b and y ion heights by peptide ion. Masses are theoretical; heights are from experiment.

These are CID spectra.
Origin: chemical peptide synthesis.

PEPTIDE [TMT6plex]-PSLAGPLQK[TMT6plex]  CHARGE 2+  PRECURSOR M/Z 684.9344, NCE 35
357.74	21 y4++
376.28	56 y1
386.25	8 y5++
414.26	39 b2
478.31	1 y7++
504.33	22 y2
521.83	3 y8++
527.34	53 b3
598.38	83 b4
617.42	10 y3
655.40	52 b5
714.47	47 y4
752.45	3 b6
771.49	100 y5
842.53	84 y6
865.53	15 b7
955.61	19 y7
993.59	30 b8
1042.65	14 y8

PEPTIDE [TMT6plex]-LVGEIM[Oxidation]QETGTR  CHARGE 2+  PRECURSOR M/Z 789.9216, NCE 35
276.17	1 y2
333.19	14 y3
343.25	98 b1
434.24	100 y4
442.32	92 b2
499.34	19 b3
563.28	16 y5
618.80	4 y11++
628.39	94 b4
691.34	22 y6
741.47	52 b5
838.37	22 y7
888.51	33 b6
951.46	42 y8
1016.56	20 b7
1080.50	13 y9
1137.52	90 y10
1145.61	72 b8
1236.59	75 y11
1246.66	18 b9
1303.68	2 b10
1404.72	13 b11

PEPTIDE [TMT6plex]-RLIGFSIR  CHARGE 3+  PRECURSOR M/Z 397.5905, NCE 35
175.12	28 y1
250.18	6 b2++
288.20	5 y2
306.72	3 b3++
375.24	31 y3
386.27	4 b1
408.77	10 b5++
452.28	100 b6++
508.83	72 b7++
522.30	16 y4
579.32	50 y5
692.41	6 y6
805.49	3 y7
903.56	8 b6

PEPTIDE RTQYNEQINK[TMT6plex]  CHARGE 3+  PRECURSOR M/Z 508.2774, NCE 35
245.66	5 y2++
258.16	3 b2
302.21	12 y3++
332.16	1 b5++
366.23	4 y4++
376.28	38 y1
386.21	5 b3
396.69	16 b6++
430.76	8 y5++
460.71	33 b7++
487.78	18 y6++
490.32	100 y2
517.26	19 b8++
549.28	4 b4
569.31	2 y7++
574.28	11 b9++
603.40	17 y3
633.34	1 y8++
663.32	5 b5
683.86	4 y9++
731.46	2 y4
792.36	5 b6
860.50	3 y5
920.42	16 b7
1033.51	2 b8

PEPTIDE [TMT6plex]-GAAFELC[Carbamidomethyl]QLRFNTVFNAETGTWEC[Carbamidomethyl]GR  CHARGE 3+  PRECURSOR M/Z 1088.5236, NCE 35
358.23	27 b2
392.17	16 y3
429.27	24 b3
433.18	11 y7++
483.71	5 y8++
521.21	11 y4
548.23	14 y9++
576.33	24 b4
583.75	3 y10++
640.77	3 y11++
688.37	32 b10++
705.38	70 b5
707.29	16 y5
714.30	16 y12++
761.91	5 b11++
763.84	5 y13++
808.34	22 y6
814.36	14 y14++
818.46	57 b6
865.36	27 y7
869.45	54 b13++
871.38	11 y15++
918.99	41 b14++
944.92	14 y16++
966.41	89 y8
978.49	35 b7
992.52	86 b15++
1022.97	35 y17++
1049.54	100 b16++
1095.45	19 y9
1106.55	30 b8
1143.54	27 y19++
1149.58	68 b18++
1166.49	38 y10
1200.10	19 b19++
1219.63	32 b9
1223.55	30 y20++
1228.62	27 b20++
1279.14	11 b21++
1280.10	97 y21++
1280.53	100 y11
1344.62	35 y22++
1372.18	19 b22++
1375.74	11 b10
1418.15	24 y23++
1427.60	78 y12
1436.70	65 b23++
1453.67	54 y24++
1489.19	22 y25++
1516.72	24 b24++
1522.80	16 b11
1526.67	22 y13
1545.23	81 b25++
1627.72	14 y14
1737.89	5 b13
1741.76	11 y15
1836.96	8 b14
1888.83	11 y16
1984.03	5 b15

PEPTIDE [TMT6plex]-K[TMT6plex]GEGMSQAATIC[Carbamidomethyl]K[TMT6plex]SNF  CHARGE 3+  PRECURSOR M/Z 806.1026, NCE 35
387.25	16 b3++
415.76	7 b4++
481.28	10 b5++
524.80	9 b6++
587.43	9 b1
588.83	59 b7++
624.34	86 b8++
659.86	100 b9++
684.86	10 y10++
710.39	67 b10++
724.42	47 y4
728.38	3 y11++
766.93	33 b11++
773.49	5 b3
846.94	14 b12++
884.45	53 y5
886.93	3 y14++
961.55	7 b5
997.53	24 y6
1025.57	5 b13++
1048.59	5 b6
1098.58	29 y7
1169.62	16 y8
1176.64	3 b7
1240.66	7 y9
1247.68	5 b8
1318.72	5 b9
1368.71	2 y10
1419.77	2 b10
1455.75	3 y11
1532.85	3 b11

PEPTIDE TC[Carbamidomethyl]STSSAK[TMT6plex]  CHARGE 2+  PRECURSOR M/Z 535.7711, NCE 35
262.09	42 b2
311.19	2 y4++
349.12	15 b3
376.28	96 y1
405.23	3 y6++
447.31	56 y2
450.17	16 b4
485.25	6 y7++
621.38	56 y4
624.23	9 b6
695.27	12 b7
722.42	26 y5
809.46	100 y6

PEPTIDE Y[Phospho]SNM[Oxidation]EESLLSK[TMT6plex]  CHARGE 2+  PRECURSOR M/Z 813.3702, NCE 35
331.07	3 b2
376.28	54 y1
388.76	1 y5++
445.11	4 b3
463.31	100 y2
517.80	1 y7++
576.39	68 y3
591.32	6 y8++
592.15	14 b4
648.34	12 y9++
689.48	20 y4
691.86	4 y10++
721.19	11 b5
776.51	47 y5
850.23	18 b6
905.55	24 y6
937.26	7 b7
1034.59	20 y7
1050.35	27 b8
1163.43	51 b9
1181.63	8 y8
1250.46	22 b10

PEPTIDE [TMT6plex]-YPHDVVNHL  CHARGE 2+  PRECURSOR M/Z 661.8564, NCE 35
269.16	20 y2
348.69	6 y6++
371.69	13 b4++
383.20	19 y3
393.23	32 b1
421.22	17 b5++
465.74	7 y8++
470.76	12 b6++
482.27	12 y4
490.29	2 b2
527.78	31 b7++
581.34	43 y5
596.31	100 b8++
627.35	12 b3
696.37	6 y6
742.37	81 b4
833.43	1 y7
841.44	39 b5
930.48	30 y8
940.51	61 b6
1054.55	69 b7

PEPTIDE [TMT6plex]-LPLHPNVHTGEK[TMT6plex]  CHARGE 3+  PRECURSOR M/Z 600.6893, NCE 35
332.20	2 y4++
343.25	20 b1
345.73	9 b4++
376.28	16 y1
394.26	2 b5++
400.73	13 y5++
440.31	1 b2
450.26	5 y6++
451.28	23 b6++
500.81	27 b7++
505.32	7 y2
507.28	5 y7++
553.39	17 b3
555.81	100 y8++
562.34	47 y3
569.34	41 b8++
619.86	10 b9++
624.34	5 y9++
648.37	5 b10++
663.39	57 y4
680.88	2 y10++
690.45	86 b4
712.90	9 b11++
729.41	34 y11++
800.45	38 y5
899.51	7 y6
901.55	6 b6
1000.61	10 b7
1013.56	2 y7
1110.61	6 y8

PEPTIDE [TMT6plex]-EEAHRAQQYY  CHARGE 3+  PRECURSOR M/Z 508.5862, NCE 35
182.08	6 y1
345.14	9 y2
348.68	1 b4++
426.73	5 b5++
462.25	3 b6++
473.20	2 y3
488.26	11 b2
518.75	6 y8++
526.28	15 b7++
559.29	1 b3
590.31	100 b8++
672.30	57 y5
828.40	1 y6

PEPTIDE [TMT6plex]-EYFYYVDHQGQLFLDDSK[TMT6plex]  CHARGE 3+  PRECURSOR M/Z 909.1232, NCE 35
359.21	5 b1
376.28	15 y1
463.31	25 y2
522.28	3 b2
578.33	17 y3
597.83	2 y8++
626.34	1 y9++
669.34	6 b3
673.82	13 b8++
690.37	8 y10++
693.36	22 y4
737.85	39 b9++
758.90	14 y11++
766.36	19 b10++
806.45	31 y5
816.41	21 y12++
830.39	67 b11++
832.41	14 b4
865.95	16 y13++
886.93	100 b12++
947.48	6 y14++
953.51	35 y6
960.46	25 b13++
995.47	14 b5
1017.00	11 b14++
1029.01	3 y15++
1066.60	21 y7
1074.52	20 b15++
1094.54	14 b6
1102.55	3 y16++
1132.03	15 b16++
1175.55	10 b17++
1184.08	4 y17++
1194.66	4 y8
1209.57	33 b7
1251.68	28 y9
1346.63	10 b8
1379.74	4 y10
1474.68	3 b9
1516.80	1 y11
1659.76	8 b11

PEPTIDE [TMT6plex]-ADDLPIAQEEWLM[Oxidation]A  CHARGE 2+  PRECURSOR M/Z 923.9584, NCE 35
301.21	1 b1
350.17	14 y3
416.23	4 b2
531.26	35 b3
536.25	13 y4
644.35	100 b4
665.30	6 y5
741.40	8 b5
794.34	16 y6
854.48	78 b6
993.43	25 y8
1053.58	40 b8
1182.62	16 b9
1203.57	22 y10
1311.66	29 b10
1316.66	1 y11
1497.74	13 b11
1610.83	9 b12